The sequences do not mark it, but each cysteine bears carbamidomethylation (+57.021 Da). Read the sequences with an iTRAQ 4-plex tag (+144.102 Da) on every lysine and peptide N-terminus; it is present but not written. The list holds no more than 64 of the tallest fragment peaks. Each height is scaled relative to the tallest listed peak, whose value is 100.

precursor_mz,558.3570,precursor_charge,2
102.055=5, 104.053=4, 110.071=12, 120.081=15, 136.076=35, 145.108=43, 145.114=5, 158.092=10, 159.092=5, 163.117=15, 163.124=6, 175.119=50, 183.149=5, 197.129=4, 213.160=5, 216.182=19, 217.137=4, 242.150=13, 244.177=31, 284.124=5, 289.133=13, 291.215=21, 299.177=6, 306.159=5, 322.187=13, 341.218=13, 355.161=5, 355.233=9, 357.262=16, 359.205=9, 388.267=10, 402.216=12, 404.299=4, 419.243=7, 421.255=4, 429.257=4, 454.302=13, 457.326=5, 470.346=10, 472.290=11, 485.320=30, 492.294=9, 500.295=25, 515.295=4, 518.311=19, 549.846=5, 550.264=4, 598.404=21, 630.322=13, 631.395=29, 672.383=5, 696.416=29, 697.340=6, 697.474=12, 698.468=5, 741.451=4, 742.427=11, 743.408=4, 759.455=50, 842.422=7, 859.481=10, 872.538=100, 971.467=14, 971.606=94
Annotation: y(1) +R at 175.119, y(2) +M at 306.159, y(3) +L at 419.243, y(4) +V at 518.311, y(5) +I at 631.395, y(6) +Q at 759.455, y(7) +I at 872.538, b(1) +V at 244.177, b(2) +I at 357.262, b(3) +Q at 485.320, b(4) +I at 598.404, b(5) +V at 697.474, y(1)-NH3 at 158.092, y(2)-NH3 at 289.133, y(3)-NH3 at 402.216, y(6)-NH3 at 742.427, a(1) at 216.182, a(3) at 457.326, p-NH3++ at 549.846, int IV at 213.160, int IQ at 242.150, int QIV at 341.218, int IQI at 355.233, int IQIV at 454.302, Imm-M at 104.053, cleaved tag at 145.108
Shortlist:
1. VIQIVLMR 99%
Mass error: -2.1 ppm; Share of listed intensity explained: 55%; Backbone bonds with an ion: 7 of 7; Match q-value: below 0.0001; Order taken from the database: none

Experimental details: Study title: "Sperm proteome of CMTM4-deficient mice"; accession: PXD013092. The specimen is from Mus musculus. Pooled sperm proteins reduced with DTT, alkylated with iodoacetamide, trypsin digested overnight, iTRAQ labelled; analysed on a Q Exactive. Sample conditions: material: sperm; itraq mix: Cmtm4 knockout and wild type. Digestion: trypsin. Instrument for these spectra: Q Exactive.